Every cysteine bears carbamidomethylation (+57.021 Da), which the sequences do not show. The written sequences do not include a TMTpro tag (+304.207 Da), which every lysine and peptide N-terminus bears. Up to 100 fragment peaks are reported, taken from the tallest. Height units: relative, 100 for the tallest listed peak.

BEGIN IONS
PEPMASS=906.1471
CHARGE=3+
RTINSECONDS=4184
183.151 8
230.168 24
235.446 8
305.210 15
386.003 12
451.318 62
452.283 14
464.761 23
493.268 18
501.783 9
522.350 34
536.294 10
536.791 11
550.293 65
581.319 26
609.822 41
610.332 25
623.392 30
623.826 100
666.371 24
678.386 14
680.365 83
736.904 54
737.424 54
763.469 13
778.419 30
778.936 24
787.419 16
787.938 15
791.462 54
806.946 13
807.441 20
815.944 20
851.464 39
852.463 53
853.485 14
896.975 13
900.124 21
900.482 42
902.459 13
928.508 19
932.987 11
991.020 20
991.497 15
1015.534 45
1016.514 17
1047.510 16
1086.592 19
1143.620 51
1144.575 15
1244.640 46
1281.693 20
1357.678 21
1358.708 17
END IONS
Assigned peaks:
451.318,y1+
522.350,y2+
623.392,y3+
852.463,y5+
1015.534,y6+
1086.592,y7+
1244.640,y9+
452.283,b1+
581.319,b2+
678.386,b3+
791.462,b4+
928.508,b5+
464.761,b5++
493.268,b6++
550.293,b7++
623.826,b8++
680.365,b9++
736.904,b10++
787.419,b11++
815.944,b12++
851.464,b13++
932.987,b14++
1047.510,b16++
778.419,b11-H2O++
778.936,b11-NH3++
806.946,b12-H2O++
807.441,b12-NH3++
900.482,precursor-NH3+++
305.210,intact tag
Rank 1: FEPIHGNFLLTGAYDNTAK
Est. probability: 99%
Modifications: only the fixed ones | Molecular formula: C113[13C]14H192N26[15N]4O35 | Calculated monoisotopic mass: 2715.4517 Da | Matched intensity: 67% | Cleavages seen: 17 of 18 | Observed mass: 2715.419 Da | Order not fixed by the main ion series: D15-N16

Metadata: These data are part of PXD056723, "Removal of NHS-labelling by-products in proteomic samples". The study covers Homo sapiens and Bos taurus. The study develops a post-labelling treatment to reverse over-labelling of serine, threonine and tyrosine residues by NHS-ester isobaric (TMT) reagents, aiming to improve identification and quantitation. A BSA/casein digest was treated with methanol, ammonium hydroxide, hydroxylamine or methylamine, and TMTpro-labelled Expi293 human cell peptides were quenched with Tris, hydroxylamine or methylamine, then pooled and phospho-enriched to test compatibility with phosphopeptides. The sample: strain: Expi293; material: cell line tryptic peptides; treatment: Tris quench. Proteolytic enzyme: trypsin. MS2 spectra: HCD, acquired on Orbitrap Ascend.